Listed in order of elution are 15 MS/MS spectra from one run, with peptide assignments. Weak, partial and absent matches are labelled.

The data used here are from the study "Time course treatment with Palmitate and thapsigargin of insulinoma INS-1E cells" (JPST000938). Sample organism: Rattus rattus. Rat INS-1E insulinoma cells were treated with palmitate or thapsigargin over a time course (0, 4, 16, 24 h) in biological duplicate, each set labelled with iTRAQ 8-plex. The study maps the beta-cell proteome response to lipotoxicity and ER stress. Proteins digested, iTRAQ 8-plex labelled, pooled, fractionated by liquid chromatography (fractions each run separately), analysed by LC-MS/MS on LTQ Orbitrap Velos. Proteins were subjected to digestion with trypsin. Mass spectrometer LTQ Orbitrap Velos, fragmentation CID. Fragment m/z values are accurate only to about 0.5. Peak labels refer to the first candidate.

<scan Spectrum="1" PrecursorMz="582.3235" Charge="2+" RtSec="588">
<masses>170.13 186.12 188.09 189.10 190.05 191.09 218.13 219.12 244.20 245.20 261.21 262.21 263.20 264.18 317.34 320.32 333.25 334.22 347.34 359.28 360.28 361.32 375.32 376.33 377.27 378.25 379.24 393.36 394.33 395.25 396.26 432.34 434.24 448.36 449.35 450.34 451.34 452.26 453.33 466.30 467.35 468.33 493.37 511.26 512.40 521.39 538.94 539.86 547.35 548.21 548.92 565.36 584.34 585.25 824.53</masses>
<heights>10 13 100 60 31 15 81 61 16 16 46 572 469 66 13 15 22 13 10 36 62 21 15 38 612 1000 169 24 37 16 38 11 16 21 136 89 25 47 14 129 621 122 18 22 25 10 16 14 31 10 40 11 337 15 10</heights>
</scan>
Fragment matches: none
Putative IDs: none found

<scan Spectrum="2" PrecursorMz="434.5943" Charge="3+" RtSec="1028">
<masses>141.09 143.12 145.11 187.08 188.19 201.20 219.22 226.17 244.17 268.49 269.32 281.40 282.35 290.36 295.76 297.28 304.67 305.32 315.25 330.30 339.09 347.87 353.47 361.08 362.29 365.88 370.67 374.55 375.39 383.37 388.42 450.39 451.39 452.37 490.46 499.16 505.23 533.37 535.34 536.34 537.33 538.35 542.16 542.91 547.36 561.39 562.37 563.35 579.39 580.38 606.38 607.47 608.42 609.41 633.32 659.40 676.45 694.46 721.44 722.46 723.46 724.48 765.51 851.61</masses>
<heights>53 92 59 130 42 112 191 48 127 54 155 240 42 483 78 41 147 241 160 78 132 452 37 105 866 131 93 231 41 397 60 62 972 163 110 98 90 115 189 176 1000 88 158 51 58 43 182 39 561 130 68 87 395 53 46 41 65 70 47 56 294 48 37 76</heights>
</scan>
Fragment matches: none
Putative IDs: unknown

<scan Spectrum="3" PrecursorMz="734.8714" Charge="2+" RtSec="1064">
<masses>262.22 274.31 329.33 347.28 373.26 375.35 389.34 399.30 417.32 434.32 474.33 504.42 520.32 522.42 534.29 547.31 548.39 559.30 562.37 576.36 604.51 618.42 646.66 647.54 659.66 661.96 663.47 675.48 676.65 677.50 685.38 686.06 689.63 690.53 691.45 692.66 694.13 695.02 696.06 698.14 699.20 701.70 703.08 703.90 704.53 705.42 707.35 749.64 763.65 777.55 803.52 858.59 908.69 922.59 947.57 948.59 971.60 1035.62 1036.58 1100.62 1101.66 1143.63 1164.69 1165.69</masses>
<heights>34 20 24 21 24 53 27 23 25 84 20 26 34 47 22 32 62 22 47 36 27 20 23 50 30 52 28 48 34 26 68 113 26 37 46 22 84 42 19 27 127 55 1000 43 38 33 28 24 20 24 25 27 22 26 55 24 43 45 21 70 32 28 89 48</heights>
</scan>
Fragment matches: 262.22: y2 +SR, 922.59: y7, 1035.62: y8 +I, 434.32: b1 +(itraq8)-E, 547.31: b2 +I, 675.48: b3 +Q, 803.52: b4 +Q, 373.26: y3-H2O, 520.32: y4-H2O, 647.54: a3, 1036.58: y8 iso1
Putative IDs:
* (itraq8)-EIQQQM(ox)ESR (toss-up, 60%)

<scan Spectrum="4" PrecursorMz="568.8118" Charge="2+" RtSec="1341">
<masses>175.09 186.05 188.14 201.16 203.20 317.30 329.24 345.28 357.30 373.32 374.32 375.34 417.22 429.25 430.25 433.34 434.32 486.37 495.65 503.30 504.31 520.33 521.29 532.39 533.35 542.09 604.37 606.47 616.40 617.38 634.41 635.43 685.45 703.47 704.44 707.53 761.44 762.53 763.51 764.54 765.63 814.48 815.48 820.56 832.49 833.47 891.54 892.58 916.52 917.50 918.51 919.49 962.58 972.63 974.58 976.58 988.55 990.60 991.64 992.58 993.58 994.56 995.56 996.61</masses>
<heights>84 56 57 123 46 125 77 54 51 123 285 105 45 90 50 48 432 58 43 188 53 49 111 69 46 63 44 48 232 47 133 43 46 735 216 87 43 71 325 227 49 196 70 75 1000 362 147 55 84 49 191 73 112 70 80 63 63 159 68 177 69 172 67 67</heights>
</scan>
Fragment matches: 175.09: y1 +R, 374.32: y3 +QA, 703.47: y6 +SLE, 434.32: b1 +(itraq8)-E, 521.29: b2 +S, 634.41: b3 +L, 763.51: b4 +E, 891.54: b5 +Q, 962.58: b6 +A, 357.30: y3-NH3, 486.37: y4-NH3, 685.45: y6-H2O, 606.47: a3, 503.30: y4 or b2-H2O, 616.40: y5 or b3-H2O, 375.34: y3 iso1, 635.43: b3 iso1, 704.44: y6 iso1, 892.58: b5 iso1
Putative IDs:
* (itraq8)-ESLEQAR (very likely, 90%)
Elemental formula: C40[13C]7H81N14[15N]O17 | Calculated monoisotopic mass: 1135.6140 Da | Precursor error: -4.4 ppm | Share of listed intensity explained: 41% | Cleavages seen: 6 of 6 | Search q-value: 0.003

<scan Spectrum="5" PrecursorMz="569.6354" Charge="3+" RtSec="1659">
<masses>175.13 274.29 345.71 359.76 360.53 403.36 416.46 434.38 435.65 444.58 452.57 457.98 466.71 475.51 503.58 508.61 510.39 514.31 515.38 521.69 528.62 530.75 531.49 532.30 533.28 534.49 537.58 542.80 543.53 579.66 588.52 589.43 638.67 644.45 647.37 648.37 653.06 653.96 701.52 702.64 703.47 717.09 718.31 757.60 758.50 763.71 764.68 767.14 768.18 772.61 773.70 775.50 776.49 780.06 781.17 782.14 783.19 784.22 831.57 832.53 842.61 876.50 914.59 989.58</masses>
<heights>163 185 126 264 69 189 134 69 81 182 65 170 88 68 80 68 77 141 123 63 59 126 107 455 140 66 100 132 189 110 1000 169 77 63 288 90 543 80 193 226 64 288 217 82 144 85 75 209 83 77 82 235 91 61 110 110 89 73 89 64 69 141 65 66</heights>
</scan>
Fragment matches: 175.13: y1 +R, 403.36: y3 +DL, 532.30: y4 +E, 359.76: y5++ +W, 775.50: y6 +G, 876.50: y7 +T, 475.51: b2 +(itraq8)-LG, 831.57: b5 +EVQ, 466.71: b6++ +T, 989.58: b7 +G, 588.52: b8++ +W, 653.06: b9++ +E, 767.14: b11++ +DL, 514.31: y4-H2O, 914.59: b6-H2O, 457.98: b6-H2O++, 701.52: b10-H2O++ or y5-NH3, 533.28: y4 iso1, 776.49: y6 iso1
Putative IDs:
* (itraq8)-LGEVQTGWEDLR (very likely, 95%)
Elemental formula: C68[13C]7H119N20[15N]O24 | Calculated monoisotopic mass: 1705.8942 Da | Precursor error: -5.8 ppm | Share of listed intensity explained: 46% | Cleavages seen: 7 of 11 | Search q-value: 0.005

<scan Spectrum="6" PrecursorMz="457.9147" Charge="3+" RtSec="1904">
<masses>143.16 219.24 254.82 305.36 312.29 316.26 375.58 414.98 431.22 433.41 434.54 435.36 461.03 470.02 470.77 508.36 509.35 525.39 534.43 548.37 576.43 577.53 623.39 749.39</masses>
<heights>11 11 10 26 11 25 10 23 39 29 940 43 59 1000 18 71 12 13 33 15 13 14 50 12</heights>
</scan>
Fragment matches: 508.36: y2 +GK(itraq8), 623.39: y3 +D, 470.02: y6++ +NSD, 749.39: b4, 509.35: y2 iso1
Putative IDs:
* (itraq8)-QNSDDGK(itraq8) (toss-up, 50%)

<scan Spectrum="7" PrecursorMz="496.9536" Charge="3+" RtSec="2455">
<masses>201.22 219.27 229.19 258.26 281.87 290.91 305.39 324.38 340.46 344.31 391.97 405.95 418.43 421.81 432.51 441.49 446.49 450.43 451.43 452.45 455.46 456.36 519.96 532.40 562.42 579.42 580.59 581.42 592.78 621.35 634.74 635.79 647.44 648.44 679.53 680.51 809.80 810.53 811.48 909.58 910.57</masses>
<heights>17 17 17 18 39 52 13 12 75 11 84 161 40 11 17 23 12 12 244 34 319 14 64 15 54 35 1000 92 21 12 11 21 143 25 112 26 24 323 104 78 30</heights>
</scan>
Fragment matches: 451.43: y1 +K(itraq8), 580.59: y2 +E, 290.91: y2++, 679.53: y3 +V, 340.46: y3++, 418.43: b1 +(itraq8)-I, 532.40: b2 +N, 647.44: b3 +D, 810.53: b4 +Y, 405.95: b4++, 909.58: b5 +V, 455.46: b5++, 519.96: b6++ +E, 562.42: y2-H2O, 452.45: y1 iso1, 581.42: y2 iso1, 648.44: b3 iso1, 680.51: y3 iso1, 811.48: b4 iso1, 910.57: b5 iso1
Putative IDs:
* (itraq8)-INDYVEK(itraq8) (very likely, 90%)
Elemental formula: C53[13C]14H109N15[15N]2O20 | Calculated monoisotopic mass: 1487.8445 Da | Precursor error: -3.7 ppm | Share of listed intensity explained: 87% | Cleavages seen: 6 of 6 | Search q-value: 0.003

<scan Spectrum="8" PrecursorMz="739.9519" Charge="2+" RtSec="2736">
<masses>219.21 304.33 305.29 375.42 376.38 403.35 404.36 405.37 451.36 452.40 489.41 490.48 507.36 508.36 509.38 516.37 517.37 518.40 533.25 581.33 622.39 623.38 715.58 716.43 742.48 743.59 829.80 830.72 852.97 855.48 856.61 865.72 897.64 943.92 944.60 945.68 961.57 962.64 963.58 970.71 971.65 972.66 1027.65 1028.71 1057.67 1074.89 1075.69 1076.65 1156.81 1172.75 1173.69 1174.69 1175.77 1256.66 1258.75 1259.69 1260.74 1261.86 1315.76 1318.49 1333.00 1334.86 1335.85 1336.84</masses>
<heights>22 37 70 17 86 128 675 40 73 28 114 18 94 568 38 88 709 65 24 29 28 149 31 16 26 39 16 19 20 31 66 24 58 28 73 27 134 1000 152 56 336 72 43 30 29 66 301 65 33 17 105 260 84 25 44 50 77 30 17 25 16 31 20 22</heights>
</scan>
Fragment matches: none
Putative IDs: not identified

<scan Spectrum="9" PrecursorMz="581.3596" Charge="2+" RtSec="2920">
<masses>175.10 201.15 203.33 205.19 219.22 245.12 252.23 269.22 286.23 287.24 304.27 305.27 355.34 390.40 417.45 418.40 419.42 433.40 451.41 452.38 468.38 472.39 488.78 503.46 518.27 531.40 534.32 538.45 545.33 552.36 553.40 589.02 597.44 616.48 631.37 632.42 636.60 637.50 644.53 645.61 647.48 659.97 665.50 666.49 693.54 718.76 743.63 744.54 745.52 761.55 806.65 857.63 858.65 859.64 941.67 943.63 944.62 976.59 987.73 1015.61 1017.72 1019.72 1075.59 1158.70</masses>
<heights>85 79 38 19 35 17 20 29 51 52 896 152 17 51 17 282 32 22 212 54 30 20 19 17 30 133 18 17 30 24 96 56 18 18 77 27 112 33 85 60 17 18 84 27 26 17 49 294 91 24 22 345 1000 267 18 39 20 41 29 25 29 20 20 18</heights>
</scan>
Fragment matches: 175.10: y1 +R, 304.27: y2 +E, 518.27: y4 +VD, 631.37: y5 +L, 744.54: y6 +L, 418.40: b1 +(itraq8)-I, 531.40: b2 +L, 644.53: b3 +L, 743.63: b4 +V, 858.65: b5 +D, 987.73: b6 +E, 286.23: y2-H2O, 287.24: y2-NH3, 390.40: a1, 503.46: a2, 632.42: y5 iso1, 745.52: y6 iso1, 859.64: b5 iso1
Putative IDs:
* (itraq8)-ILLVDER (very likely, 85%)
Elemental formula: C45[13C]7H92N13[15N]O15 | Calculated monoisotopic mass: 1160.7072 Da | Precursor error: -2.2 ppm | Share of listed intensity explained: 63% | Cleavages seen: 6 of 6 | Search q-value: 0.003

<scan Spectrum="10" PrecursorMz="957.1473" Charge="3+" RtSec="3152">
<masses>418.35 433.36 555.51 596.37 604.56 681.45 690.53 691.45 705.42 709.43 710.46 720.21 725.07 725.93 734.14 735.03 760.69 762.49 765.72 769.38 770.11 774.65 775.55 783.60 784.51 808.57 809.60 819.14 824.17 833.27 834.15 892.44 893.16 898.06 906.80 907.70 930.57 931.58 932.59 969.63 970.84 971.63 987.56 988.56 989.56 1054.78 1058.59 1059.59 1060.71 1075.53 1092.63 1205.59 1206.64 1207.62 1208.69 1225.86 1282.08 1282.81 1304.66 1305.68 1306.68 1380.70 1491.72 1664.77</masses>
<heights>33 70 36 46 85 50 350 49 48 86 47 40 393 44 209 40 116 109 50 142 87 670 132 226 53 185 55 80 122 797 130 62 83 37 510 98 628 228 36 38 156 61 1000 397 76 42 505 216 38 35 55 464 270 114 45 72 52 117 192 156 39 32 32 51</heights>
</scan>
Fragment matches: 705.42: y6, 762.49: y7 +G, 930.57: y9 +PA, 987.56: y10 +G, 1058.59: y11 +A, 1205.59: y12 +F, 1304.66: y13 +V, 433.36: b1 +(itraq8)-Q, 596.37: b2 +Y, 709.43: b3 +L, 808.57: b4 +V, 1092.63: b6 +FH, 604.56: b7++ +D, 690.53: b9++ +GD, 734.14: b10++ +S, 783.60: b11++ +V, 1664.77: b12 +V, 833.27: b12++, 906.80: b13++ +F, 970.84: b15++ +AG, 1054.78: b17++ +PA, 969.63: y10-H2O, 824.17: b12-H2O++, 681.45: a3, 710.46: b3 iso1, 809.60: b4 iso1, 931.58: y9 iso1, 988.56: y10 iso1, 1059.59: y11 iso1, 1206.64: y12 iso1, 1305.68: y13 iso1
Putative IDs:
* (itraq8)-QYLVFHDGDSVVFAGPAGNSVETR (near certain, 99%)
Elemental formula: C121[13C]7H193N34[15N]O40 | Calculated monoisotopic mass: 2868.4349 Da | Precursor error: -5.2 ppm | Share of listed intensity explained: 70% | Cleavages seen: 15 of 23 | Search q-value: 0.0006

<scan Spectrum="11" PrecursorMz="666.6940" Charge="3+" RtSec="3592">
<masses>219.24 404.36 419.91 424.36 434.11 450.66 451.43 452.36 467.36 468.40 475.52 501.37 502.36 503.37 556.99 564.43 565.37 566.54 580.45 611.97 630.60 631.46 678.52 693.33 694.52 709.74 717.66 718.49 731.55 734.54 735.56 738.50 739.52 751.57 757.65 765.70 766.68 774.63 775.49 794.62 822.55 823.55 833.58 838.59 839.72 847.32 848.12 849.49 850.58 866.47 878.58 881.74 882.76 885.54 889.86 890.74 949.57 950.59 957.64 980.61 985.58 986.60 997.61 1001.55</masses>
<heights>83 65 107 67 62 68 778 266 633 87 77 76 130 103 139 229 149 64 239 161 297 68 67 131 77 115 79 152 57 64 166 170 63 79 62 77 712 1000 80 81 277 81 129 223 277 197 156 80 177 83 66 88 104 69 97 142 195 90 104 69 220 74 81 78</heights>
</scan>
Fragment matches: none
Putative IDs: unknown

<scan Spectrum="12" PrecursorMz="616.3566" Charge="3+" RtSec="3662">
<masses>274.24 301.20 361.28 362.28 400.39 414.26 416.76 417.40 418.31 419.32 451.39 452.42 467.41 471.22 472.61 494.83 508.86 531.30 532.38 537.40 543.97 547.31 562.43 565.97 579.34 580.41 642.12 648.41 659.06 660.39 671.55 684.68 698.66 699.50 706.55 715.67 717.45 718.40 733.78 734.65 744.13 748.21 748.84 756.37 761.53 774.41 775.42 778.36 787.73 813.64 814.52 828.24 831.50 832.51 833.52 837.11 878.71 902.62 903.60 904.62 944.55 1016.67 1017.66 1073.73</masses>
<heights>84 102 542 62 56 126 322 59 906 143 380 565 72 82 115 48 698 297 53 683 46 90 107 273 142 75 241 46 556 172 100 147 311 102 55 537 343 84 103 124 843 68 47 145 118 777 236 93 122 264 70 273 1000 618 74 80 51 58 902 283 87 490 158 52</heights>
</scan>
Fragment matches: none
Putative IDs: none found

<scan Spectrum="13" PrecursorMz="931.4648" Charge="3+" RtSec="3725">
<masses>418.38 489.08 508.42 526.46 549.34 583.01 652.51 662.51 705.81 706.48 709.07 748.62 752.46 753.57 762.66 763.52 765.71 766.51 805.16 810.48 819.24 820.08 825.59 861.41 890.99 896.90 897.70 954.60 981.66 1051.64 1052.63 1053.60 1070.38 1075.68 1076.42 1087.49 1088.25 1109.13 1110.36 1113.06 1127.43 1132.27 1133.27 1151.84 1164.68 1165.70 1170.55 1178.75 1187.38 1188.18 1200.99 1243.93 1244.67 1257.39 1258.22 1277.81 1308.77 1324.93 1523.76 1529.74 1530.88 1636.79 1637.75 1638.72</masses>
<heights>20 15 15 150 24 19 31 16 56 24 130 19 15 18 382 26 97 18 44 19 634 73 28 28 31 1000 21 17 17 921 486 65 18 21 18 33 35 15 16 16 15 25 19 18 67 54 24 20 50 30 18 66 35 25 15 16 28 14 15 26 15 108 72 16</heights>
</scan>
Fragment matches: none
Putative IDs: no peptide assigned

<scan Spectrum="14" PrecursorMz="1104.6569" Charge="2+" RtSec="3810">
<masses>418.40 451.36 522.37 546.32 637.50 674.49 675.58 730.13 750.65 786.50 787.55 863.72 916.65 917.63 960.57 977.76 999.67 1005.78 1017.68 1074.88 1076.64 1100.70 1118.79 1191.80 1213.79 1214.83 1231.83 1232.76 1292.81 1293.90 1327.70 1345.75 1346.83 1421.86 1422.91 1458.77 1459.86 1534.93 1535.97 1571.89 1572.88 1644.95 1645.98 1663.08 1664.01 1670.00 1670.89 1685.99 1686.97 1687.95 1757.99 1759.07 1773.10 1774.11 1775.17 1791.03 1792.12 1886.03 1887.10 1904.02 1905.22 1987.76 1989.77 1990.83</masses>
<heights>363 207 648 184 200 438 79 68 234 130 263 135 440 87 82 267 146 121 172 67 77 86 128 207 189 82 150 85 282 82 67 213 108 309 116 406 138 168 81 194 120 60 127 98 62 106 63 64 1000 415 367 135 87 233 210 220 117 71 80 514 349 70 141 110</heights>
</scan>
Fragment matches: 451.36: y1 +K(itraq8), 522.37: y2 +A, 637.50: y3 +D, 750.65: y4 +L, 863.72: y5 +I, 977.76: y6 +N, 1191.80: y8 +TL, 1292.81: y9 +T, 1421.86: y10 +E, 1534.93: y11 +I, 1663.08: y12 +Q, 1791.03: y13 +Q, 418.40: b1 +(itraq8)-I, 546.32: b2 +Q, 674.49: b3 +Q, 787.55: b4 +I, 916.65: b5 +E, 1017.68: b6 +T, 1118.79: b7 +T, 1231.83: b8 +L, 1345.75: b9 +N, 1458.77: b10 +I, 1571.89: b11 +L, 1686.97: b12 +D, 1757.99: b13 +A, 960.57: y6-NH3, 1644.95: y12-H2O, 1645.98: y12-NH3, 1773.10: y13-H2O, 1774.11: y13-NH3, 999.67: b6-H2O, 1100.70: b7-H2O, 1213.79: b8-H2O, 1327.70: b9-H2O, 1670.00: b12-NH3, 675.58: b3 iso1, 917.63: b5 iso1, 1214.83: b8-H2O iso1, 1232.76: b8 iso1, 1293.90: y9 iso1, 1346.83: b9 iso1, 1422.91: y10 iso1, 1459.86: b10 iso1, 1535.97: y11 iso1, 1572.88: b11 iso1, 1664.01: y12 iso1, 1670.89: b12-NH3 iso1, 1687.95: b12 iso1, 1759.07: b13 iso1, 1775.17: y13-NH3 iso1, 1792.12: y13 iso1
Putative IDs:
* (itraq8)-IQQIETTLNILDAK(itraq8) (near certain, 99%)
Elemental formula: C84[13C]14H170N24[15N]2O30 | Calculated monoisotopic mass: 2207.2987 Da | Precursor error: +0.3 ppm | Share of listed intensity explained: 85% | Cleavages seen: 13 of 13 | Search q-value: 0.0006

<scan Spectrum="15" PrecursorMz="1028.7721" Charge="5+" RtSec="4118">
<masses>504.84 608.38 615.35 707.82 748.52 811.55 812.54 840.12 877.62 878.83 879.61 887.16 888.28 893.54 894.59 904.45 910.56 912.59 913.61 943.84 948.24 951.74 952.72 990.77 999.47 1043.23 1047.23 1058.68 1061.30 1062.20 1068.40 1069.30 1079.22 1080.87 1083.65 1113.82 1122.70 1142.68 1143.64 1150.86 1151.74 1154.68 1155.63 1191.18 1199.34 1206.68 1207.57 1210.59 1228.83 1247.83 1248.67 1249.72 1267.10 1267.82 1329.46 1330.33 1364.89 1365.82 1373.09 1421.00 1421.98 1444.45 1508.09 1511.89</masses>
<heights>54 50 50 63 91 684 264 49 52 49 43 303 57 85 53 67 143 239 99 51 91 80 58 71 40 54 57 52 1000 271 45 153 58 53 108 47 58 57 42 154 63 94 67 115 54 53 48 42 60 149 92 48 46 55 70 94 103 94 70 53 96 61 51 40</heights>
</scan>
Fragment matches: none
Putative IDs: no peptide assigned